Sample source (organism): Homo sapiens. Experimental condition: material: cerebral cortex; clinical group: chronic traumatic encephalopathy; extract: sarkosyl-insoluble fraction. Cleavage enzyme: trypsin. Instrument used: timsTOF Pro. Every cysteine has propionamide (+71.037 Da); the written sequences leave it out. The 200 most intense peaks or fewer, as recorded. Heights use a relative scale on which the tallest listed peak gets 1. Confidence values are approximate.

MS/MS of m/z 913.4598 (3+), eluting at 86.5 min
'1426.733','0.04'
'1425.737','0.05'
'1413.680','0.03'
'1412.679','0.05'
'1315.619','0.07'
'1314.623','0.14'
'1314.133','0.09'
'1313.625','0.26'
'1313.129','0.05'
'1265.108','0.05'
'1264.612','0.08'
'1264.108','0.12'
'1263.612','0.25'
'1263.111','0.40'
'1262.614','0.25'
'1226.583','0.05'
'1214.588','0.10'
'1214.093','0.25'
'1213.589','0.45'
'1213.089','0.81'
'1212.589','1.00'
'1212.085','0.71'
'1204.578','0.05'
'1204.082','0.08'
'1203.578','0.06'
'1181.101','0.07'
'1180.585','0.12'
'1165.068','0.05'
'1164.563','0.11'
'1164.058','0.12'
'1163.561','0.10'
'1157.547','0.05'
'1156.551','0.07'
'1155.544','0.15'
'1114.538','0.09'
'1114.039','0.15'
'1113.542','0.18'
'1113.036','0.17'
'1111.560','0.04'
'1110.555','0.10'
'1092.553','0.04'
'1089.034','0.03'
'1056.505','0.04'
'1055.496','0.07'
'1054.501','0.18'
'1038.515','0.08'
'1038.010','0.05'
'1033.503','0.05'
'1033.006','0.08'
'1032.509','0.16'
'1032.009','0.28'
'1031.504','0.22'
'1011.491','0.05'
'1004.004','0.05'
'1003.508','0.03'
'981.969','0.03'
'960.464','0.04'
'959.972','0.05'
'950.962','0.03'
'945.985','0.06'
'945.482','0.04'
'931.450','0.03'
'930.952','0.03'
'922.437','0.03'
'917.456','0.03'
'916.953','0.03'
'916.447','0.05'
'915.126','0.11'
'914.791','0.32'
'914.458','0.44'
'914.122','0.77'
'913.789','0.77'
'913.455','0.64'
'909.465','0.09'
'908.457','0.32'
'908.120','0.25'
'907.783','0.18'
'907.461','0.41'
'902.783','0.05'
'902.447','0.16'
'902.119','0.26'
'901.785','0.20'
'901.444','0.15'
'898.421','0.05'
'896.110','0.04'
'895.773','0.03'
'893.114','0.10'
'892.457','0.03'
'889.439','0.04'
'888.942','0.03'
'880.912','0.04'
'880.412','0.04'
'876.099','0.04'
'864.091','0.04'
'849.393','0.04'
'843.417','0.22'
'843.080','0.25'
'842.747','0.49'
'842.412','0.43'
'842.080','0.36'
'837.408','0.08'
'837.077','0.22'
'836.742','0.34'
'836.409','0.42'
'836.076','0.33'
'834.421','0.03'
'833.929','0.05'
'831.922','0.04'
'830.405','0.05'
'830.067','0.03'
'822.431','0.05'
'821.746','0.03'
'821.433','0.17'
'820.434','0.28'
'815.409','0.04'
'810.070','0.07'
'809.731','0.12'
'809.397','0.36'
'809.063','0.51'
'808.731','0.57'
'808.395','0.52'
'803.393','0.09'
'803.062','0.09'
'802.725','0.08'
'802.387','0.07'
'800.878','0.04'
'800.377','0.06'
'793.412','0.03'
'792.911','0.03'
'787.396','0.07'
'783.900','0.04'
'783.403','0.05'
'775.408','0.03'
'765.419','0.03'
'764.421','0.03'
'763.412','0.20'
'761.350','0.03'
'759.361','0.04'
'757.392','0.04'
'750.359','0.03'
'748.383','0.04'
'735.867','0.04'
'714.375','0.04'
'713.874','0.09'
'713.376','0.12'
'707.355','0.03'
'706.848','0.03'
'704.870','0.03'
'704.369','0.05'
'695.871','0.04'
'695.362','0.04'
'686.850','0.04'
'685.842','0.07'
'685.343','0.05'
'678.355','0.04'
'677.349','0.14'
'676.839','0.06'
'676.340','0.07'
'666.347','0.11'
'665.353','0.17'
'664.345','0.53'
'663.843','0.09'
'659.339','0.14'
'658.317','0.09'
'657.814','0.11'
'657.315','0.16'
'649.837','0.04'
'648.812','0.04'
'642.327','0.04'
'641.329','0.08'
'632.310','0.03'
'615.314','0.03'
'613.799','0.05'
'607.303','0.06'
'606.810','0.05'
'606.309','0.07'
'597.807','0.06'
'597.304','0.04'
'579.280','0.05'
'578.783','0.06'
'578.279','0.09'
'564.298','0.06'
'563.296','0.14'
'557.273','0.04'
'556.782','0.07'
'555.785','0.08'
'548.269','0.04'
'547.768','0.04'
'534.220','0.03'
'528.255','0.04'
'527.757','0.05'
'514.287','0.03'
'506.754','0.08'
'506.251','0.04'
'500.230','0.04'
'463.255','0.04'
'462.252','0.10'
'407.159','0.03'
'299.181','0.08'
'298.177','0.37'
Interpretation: LTTPTYGDLNHLVSATM[Oxidation]SGVTTCLR
Conf.: 0.99
Modified residues: oxidation on M17
Elemental formula: C116H192N32O40S2
Theoretical neutral mass: 2737.3415 Da
Matched intensity: 73%
Cleavages seen: 21 of 24
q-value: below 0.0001
Stretches of unproven order: G7-D8, C23-R25
Peak identities: 298.18 is b3-18 | 299.18 is b3-18 iso1 | 407.16 is int(SATM[Oxidation]) | 462.25 is y3 | 463.26 is y3 iso1 | 514.29 is b5 | 527.76 is y9^2 | 528.26 is y9^2 iso1 | 534.22 is int(PTYGD) | 563.30 is y4 | 564.30 is y4 iso1 | 578.28 is y10^2 | 578.78 is y10^2 iso1 | 579.28 is y10^2 iso2 | 607.30 is b11^2 | 613.80 is y11^2 | 657.32 is y12^2 | 657.81 is y12^2 iso1 | 658.32 is y12^2 iso2 | 659.34 is b6-18 | 663.84 is b12^2 | 664.35 is y5 | 665.35 is y5 iso1 | 677.35 is b6 | 678.36 is b6 iso1 | 704.37 is b13-18^2 | 704.87 is b13-18^2 iso1 | 706.85 is y13^2 | 707.36 is y13^2 iso1 | 713.38 is b13^2 | 713.87 is b13^2 iso1 | 714.38 is b13^2 iso2 | 748.38 is b14-17^2 | 763.41 is y6 | 764.42 is y6 iso1 | 765.42 is y6 iso2 | 783.40 is b15-18^2 | 783.90 is b15-18^2 iso1 | 808.40 is y22^3 | 808.73 is y22^3 iso1 | 809.06 is y22^3 iso2 | 809.40 is y22^3 iso3 | 820.43 is y7 | 821.43 is y7 iso1 | 822.43 is y7 iso2 | 831.92 is y15^2 | 833.93 is b16-18^2 | 842.08 is y23^3 | 842.41 is y23^3 iso1 | 842.75 is y23^3 iso2 | 843.08 is y23^3 iso3 | 849.39 is b8 | 880.41 is y16-17^2 | 880.91 is y16-17^2 iso1 | 888.94 is y16^2 | 889.44 is y16^2 iso1 | 907.46 is y8 | 907.78 is prec-17^3 | 908.12 is prec-17^3 iso1 | 908.46 is prec-17^3 iso2 | 913.46 is prec^3 | 913.79 is prec^3 iso1 | 914.12 is prec^3 iso2 | 914.46 is prec^3 iso3 | 916.45 is b17^2 | 916.95 is b17^2 iso1 | 917.46 is b17^2 iso2 | 945.48 is y17^2 | 945.99 is y17^2 iso1 | 950.96 is b18-18^2 | 959.97 is b18^2 | 1031.50 is y19^2 | 1032.01 is y19^2 iso1 | 1032.51 is y19^2 iso2 | 1033.01 is y19^2 iso3 | 1038.01 is b20^2 | 1038.52 is b20^2 iso1 | 1054.50 is y9 | 1055.50 is y9 iso1 | 1056.51 is y9 iso2 | 1113.04 is y20^2 | 1113.54 is y20^2 iso1 | 1114.04 is y20^2 iso2 | 1114.54 is y20^2 iso3 | 1155.54 is y10 | 1156.55 is y10 iso1 | 1157.55 is y10 iso2 | 1163.56 is y21^2 | 1164.06 is y21^2 iso1 | 1164.56 is y21^2 iso2 | 1165.07 is y21^2 iso3 | 1203.58 is y22-17^2 | 1204.08 is y22-17^2 iso1 | 1204.58 is y22-17^2 iso2 | 1212.09 is y22^2 | 1212.59 is y22^2 iso1 | 1213.09 is y22^2 iso2 | 1213.59 is y22^2 iso3 | 1226.58 is y11 | 1262.61 is y23^2 | 1263.11 is y23^2 iso1 | 1263.61 is y23^2 iso2 | 1264.11 is y23^2 iso3 | 1313.13 is y24^2 | 1313.63 is y12 | 1314.62 is y12 iso1 | 1315.62 is y12 iso2 | 1412.68 is y13 | 1413.68 is y13 iso1 | 1425.74 is b13 | 1426.73 is b13 iso1